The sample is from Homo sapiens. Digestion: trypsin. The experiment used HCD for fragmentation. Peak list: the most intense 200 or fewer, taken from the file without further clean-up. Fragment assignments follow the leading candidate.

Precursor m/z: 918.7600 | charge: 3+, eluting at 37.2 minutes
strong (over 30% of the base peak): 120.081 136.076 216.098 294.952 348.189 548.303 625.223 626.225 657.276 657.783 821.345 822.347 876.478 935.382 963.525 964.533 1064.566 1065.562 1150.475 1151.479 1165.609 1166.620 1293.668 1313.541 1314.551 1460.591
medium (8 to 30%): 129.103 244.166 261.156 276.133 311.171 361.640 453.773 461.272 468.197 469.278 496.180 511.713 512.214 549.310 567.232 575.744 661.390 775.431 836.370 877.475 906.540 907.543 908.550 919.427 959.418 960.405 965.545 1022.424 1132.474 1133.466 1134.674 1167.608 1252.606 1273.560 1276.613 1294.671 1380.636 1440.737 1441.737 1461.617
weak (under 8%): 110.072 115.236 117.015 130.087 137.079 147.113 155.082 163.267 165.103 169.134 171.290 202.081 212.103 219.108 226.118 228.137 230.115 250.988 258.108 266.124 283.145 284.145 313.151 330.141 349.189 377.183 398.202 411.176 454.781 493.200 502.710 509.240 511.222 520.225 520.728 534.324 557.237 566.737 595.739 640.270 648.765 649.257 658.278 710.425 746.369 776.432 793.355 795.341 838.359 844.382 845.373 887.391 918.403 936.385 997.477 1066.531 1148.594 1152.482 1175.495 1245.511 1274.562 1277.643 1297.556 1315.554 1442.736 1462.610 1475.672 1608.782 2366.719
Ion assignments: 147.113 -> y1; 261.156 -> y2; 348.189 -> y3; 461.272 -> y4; 548.303 -> y5; 661.390 -> y6; 775.431 -> y7; 876.478 -> y8; 1064.566 -> y10; 1165.609 -> y11; 1293.668 -> y12; 1440.737 -> y13; 266.124 -> b2; 496.180 -> b4; 625.223 -> b5; 361.640 -> b6^2+; 821.345 -> b7; 411.176 -> b7^2+; 935.382 -> b8; 468.197 -> b8^2+; 1022.424 -> b9; 511.713 -> b9^2+; 1150.475 -> b10; 575.744 -> b10^2+; 1313.541 -> b11; 657.276 -> b11^2+; 845.373 -> b14^2+; 129.103 -> y1-18; 130.087 -> y1-17; 1148.594 -> y11-17; 502.710 -> b9-18^2+; 1132.474 -> b10-18; 566.737 -> b10-18^2+; 567.232 -> b10-17^2+; 648.765 -> b11-17^2+; 202.081 -> internal NS; 212.103 -> internal QT-18; 216.098 -> internal SQ; 230.115 -> internal QT; 276.133 -> internal FQ; 311.171 -> internal PVN; 330.141 -> internal NSQ; 377.183 -> internal FQT; 398.202 -> internal PVNS; 110.072 -> H immonium; 120.081 -> F immonium; 136.076 -> Y immonium; 137.079 -> Y immonium M+1; 349.189 -> y3 M+1; 512.214 -> b9^2+ M+1; 549.310 -> y5 M+1; 626.225 -> b5 M+1; 657.783 -> b11^2+ M+1; 776.432 -> y7 M+1; 822.347 -> b7 M+1; 877.475 -> y8 M+1; 936.385 -> b8 M+1; 1065.562 -> y10 M+1; 1151.479 -> b10 M+1; 1152.482 -> b10 M+2; 1166.620 -> y11 M+1; 1294.671 -> y12 M+1; 1314.551 -> b11 M+1; 1315.554 -> b11 M+2; 1441.737 -> y13 M+1; 1442.736 -> y13 M+2
Leading candidate: HQDDEPVNSQYFQTTSTNLSLSNK at M+1 [strong, 90%]
Modified residues: none
Taxon: Homo sapiens
Residues the ladder does not order: H1-Q2, T15-S16